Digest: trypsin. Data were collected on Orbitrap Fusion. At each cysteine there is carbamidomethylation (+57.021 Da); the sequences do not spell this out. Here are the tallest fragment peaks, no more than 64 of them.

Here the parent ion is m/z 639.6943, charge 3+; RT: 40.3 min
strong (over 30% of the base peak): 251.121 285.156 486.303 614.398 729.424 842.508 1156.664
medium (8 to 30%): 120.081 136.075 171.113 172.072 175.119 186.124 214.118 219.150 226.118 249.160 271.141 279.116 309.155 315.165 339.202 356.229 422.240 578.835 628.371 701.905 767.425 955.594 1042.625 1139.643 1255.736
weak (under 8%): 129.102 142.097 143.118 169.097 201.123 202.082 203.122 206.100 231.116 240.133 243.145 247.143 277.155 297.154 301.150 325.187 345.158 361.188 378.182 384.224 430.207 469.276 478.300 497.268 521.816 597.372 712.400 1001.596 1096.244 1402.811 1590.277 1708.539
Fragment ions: 120.08 = Imm-F; 143.12 = a2; 171.11 = b2; 172.07 = int(GN); 175.12 = y1; 186.12 = y3-H2O²⁺; 201.12 = int(SL); 202.08 = int(NS); 203.12 = int(VM-CO); 214.12 = int(NV); 219.15 = int(FV-CO); 231.12 = int(VM); 247.14 = int(FV); 251.12 = int(MF-CO); 271.14 = int(GNV); 279.12 = int(MF); 285.16 = b3; 297.15 = int(NSL-H2O); 301.15 = int(VNS); 315.17 = int(NSL); 345.16 = int(NVM); 356.23 = a4; 361.19 = int(FVN); 378.18 = int(VMF); 384.22 = b4; 469.28 = y4-NH3; 478.30 = y8²⁺; 486.30 = y4; 521.82 = y9²⁺; 578.84 = y10²⁺; 597.37 = y5-NH3; 614.40 = y5; 628.37 = y11²⁺; 701.91 = y12²⁺; 712.40 = y6-NH3; 729.42 = y6; 767.43 = y13²⁺; 842.51 = y7; 955.59 = y8; 1042.63 = y9; 1139.64 = y10-NH3; 1156.66 = y10; 1255.74 = y11; 1402.81 = y12
Best hit: LGNVMFVNSLIDKPITR (confidence 0.99)
Modifications: none
Molecular formula: C86H145N23O24S
Monoisotopic mass: 1916.0554 Da
Error: +3.0 ppm
Matched intensity: 86%
Bonds covered: 13 of 16
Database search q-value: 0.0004
Residues the ladder does not order: L1-G2, P14-T16